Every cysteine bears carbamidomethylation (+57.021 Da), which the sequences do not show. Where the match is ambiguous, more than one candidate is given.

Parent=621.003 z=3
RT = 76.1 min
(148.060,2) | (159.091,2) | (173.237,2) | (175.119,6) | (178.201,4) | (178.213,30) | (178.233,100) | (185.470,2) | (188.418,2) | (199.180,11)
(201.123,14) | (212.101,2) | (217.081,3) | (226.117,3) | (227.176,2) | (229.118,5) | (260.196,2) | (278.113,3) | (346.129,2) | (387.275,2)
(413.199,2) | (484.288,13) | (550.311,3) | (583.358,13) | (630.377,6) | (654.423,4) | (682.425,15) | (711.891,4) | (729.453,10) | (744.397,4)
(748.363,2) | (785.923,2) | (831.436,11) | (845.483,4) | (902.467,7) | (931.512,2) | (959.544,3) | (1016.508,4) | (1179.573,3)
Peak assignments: 175.119 y(1) +R, 387.275 y(3) +LV, 744.397 y(6) +NNE, 831.436 y(7) +S, 902.467 y(8) +A, 1016.508 y(9) +N, 1179.573 y(10) +Y, 484.288 b(4), 583.358 b(5) +V, 682.425 b(6) +V, 845.483 b(7) +Y, 959.544 b(8) +N
Top candidate: RVLDVVYNASNNELVR (secure, 99%)
Modifications: none
Molecular formula: C80H133N25O26
Monoisotopic mass: 1859.9854 Da
Bond coverage: 9 of 15
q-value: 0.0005
Protein match: Small ribosomal subunit protein eS8z (RPS8A, Q93VG5)
Position in protein: 78-93
Species: Arabidopsis thaliana
Cleavage: one end was not made by the enzyme

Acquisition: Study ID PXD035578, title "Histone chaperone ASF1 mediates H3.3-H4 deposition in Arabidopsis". Organism: Arabidopsis thaliana. Recorded for this sample: strain: Col-0; method: IP-MS, 140 min gradient, Orbitrap. For digestion, trypsin was used. Fragmentation method: HCD.